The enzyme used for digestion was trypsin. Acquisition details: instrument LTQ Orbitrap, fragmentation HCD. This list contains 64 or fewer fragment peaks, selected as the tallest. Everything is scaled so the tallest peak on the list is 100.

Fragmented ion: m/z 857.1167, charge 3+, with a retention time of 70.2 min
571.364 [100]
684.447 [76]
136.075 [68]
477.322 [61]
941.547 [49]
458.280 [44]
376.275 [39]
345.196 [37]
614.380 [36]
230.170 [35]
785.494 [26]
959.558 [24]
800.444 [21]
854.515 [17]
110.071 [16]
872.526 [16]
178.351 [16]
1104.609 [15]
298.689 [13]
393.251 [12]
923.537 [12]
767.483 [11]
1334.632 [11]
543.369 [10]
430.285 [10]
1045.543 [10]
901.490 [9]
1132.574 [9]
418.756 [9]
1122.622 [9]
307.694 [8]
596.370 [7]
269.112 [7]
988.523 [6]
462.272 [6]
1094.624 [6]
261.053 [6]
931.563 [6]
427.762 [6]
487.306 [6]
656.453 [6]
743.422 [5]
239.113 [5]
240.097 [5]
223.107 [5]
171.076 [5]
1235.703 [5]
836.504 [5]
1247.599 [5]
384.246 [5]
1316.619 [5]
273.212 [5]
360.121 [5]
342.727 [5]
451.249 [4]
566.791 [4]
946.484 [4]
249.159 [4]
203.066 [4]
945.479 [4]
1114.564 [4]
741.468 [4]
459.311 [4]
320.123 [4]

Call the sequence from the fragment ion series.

The precursor ion (m/z 857.1167, charge 3+) has a neutral mass of 2568.328 Da.

y series read C-terminus first; origin at water plus a proton (19.018):
y1 376.275: +357.257 = K(+229.16)
y2 477.322: +101.047 = T
y3 614.380: +137.058 = H
y4 743.422: +129.042 = E
y5 800.444: +57.022 = G
y6 901.490: +101.046 = T
y7 988.523: +87.033 = S
y8 1045.543: +57.020 = G
y9 1132.574: +87.031 = S
y10 1247.599: +115.025 = D
y11 1334.632: +87.033 = S
Last y -> MH+ (whole peptide): 1234.70 = a gap (residues unknown)

Starting from a proton (1.007), the b series reads from the N-terminus:
b1 345.196: +344.189 = D with the terminal +229.16
b2 458.280: +113.084 = L/I
b3 571.364: +113.084 = L/I
b4 684.447: +113.083 = L/I
b5 785.494: +101.047 = T
b6 872.526: +87.032 = S
b7 959.558: +87.032 = S
b8 1122.622: +163.064 = Y
b9 1235.703: +113.081 = L/I

The matching sequence is (tmt)-DLLLTSSYLSDSGSTGEHTK(tmt), which has a calculated mass of 2568.332 Da. The mass differences alone cannot distinguish L from I.

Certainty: 0.99
Ions assigned: 110.07 -> imm. H | 136.08 -> imm. Y | 203.07 -> internal SD | 230.17 -> tag ion | 239.11 -> internal HT | 298.69 -> y3-H2O++ | 307.69 -> y3++ | 345.20 -> b1 | 376.28 -> y1 | 430.29 -> a2 | 451.25 -> y6++ | 458.28 -> b2 | 459.31 -> y2-H2O | 477.32 -> y2 | 543.37 -> a3 | 566.79 -> y9++ | 571.36 -> b3 | 596.37 -> y3-H2O | 614.38 -> y3 | 656.45 -> a4 | 684.45 -> b4 | 743.42 -> y4 | 767.48 -> b5-H2O | 785.49 -> b5 | 800.44 -> y5 | 854.52 -> b6-H2O | 872.53 -> b6 | 901.49 -> y6 | 931.56 -> a7 | 941.55 -> b7-H2O | 959.56 -> b7 | 988.52 -> y7 | 1045.54 -> y8 | 1094.62 -> a8 | 1104.61 -> b8-H2O | 1114.56 -> y9-H2O | 1122.62 -> b8 | 1132.57 -> y9 | 1235.70 -> b9 | 1247.60 -> y10 | 1316.62 -> y11-H2O | 1334.63 -> y11